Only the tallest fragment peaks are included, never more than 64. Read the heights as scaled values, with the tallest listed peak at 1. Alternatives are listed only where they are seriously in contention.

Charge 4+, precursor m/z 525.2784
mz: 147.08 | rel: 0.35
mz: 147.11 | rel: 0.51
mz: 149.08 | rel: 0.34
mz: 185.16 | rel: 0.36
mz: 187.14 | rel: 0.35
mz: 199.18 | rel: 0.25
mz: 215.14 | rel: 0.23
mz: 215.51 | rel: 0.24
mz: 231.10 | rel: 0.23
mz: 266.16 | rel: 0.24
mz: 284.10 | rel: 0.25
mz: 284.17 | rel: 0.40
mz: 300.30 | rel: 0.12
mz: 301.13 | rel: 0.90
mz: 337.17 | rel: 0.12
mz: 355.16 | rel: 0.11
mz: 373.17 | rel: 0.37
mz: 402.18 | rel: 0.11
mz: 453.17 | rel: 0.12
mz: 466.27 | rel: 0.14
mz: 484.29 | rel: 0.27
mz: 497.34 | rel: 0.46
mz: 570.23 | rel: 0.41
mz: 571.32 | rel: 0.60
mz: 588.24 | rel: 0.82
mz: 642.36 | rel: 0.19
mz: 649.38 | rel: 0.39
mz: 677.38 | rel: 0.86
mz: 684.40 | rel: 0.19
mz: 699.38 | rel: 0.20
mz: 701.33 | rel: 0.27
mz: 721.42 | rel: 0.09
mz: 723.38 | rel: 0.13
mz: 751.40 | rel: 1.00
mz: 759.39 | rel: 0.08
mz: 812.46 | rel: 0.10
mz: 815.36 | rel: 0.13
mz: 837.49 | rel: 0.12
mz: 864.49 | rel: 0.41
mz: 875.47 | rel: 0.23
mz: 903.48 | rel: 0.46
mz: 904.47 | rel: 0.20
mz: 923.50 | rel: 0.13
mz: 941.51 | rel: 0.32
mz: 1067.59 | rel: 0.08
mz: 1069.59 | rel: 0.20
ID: YHTEGINTLKEQLSSLHK
Conf.: 99%
Other contenders: n/a
PTMs: none
Calculated monoisotopic mass: 2097.0855 Da
Intensity explained: 49%
Bond coverage: 13 of 17
Source protein: Uncharacterized protein (PF3D7_0811600, Q8IAV1)
Species: Plasmodium falciparum
Measured neutral mass: 2097.084 Da
Order not fixed by the main ion series: Y1-H2, E4-G5, T8-L9, S15-L16
Marked peaks:
y1	147.11
y2	284.17
y4	484.29
y5	571.32
y6	684.40
y7	812.46
y8	941.51
y9	1069.59
y11++	642.36
y12++	699.38
b2	301.13
b3	402.18
b5	588.24
b6	701.33
b7	815.36
y2-H2O	266.16
y4-H2O	466.27
y8-H2O	923.50
b5-H2O	570.23
internal TL-CO	187.14
internal TL	215.14
internal TE	231.10

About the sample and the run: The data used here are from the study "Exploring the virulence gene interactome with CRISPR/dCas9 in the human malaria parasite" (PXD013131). Sample source (organism): Plasmodium falciparum 3D7. Recorded for this sample: strain: 3D7. Enzymatic digestion was performed using trypsin. Instrument used: Q Exactive HF-X. Fragmentation used: HCD.